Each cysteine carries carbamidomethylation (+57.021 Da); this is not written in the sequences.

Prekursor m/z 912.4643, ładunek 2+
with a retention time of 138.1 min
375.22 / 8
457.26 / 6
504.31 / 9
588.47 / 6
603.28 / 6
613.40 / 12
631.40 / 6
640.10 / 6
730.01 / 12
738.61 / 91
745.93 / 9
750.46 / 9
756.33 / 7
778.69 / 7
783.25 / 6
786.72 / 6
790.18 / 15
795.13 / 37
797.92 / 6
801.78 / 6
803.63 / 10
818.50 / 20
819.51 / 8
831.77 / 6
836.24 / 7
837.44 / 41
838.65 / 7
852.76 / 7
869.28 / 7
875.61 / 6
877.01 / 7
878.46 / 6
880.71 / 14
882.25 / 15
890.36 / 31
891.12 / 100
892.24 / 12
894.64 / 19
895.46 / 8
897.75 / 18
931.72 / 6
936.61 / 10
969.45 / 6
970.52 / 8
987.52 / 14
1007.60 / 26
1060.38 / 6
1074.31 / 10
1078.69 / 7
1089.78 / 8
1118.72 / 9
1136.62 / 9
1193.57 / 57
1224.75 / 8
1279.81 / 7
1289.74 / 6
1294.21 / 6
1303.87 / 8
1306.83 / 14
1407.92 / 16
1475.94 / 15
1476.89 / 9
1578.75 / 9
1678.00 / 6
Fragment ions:
m/z 375.22: y3 +EVK
m/z 504.31: y4 +E
m/z 750.46: y6 +FV
m/z 837.44: y7 +S
m/z 936.61: y8 +V
m/z 1007.60: y9 +A
m/z 1136.62: y10 +E
m/z 1193.57: y11 +G
m/z 1306.83: y12 +L
m/z 1407.92: y13 +T
m/z 631.40: b5
m/z 987.52: b9
m/z 1074.31: b10 +S
m/z 1678.00: b15
m/z 1118.72: y10-H2O
m/z 588.47: y11-H2O^2
m/z 1289.74: y12-NH3
m/z 613.40: b5-H2O
m/z 969.45: b9-H2O
m/z 970.52: b9-NH3
m/z 790.18: y14^2 or b14^2
m/z 1578.75: b14 or y14
Suggested sequence: MNK[+43.0058]TLGEAVSFVEEVK 0.45; else [+43.0058]-MNKTLGEAVSFVEEVK 0.45
From protein: Triosephosphate isomerase (tpiA, P27876) | Location: 12-27 | Protein's organism: Bacillus subtilis | Measured neutral mass: 1822.914 Da

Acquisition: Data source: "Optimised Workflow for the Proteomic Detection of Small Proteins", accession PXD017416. Biological source: Bacillus subtilis subsp. subtilis str. 168. Sample conditions: strain: 168 trp+; material: cells; extract: Lys-C digest; method: LTQ Orbitrap Elite, CID. Ions fragmented via CID. The fragment scans are low resolution (about ±0.5 m/z).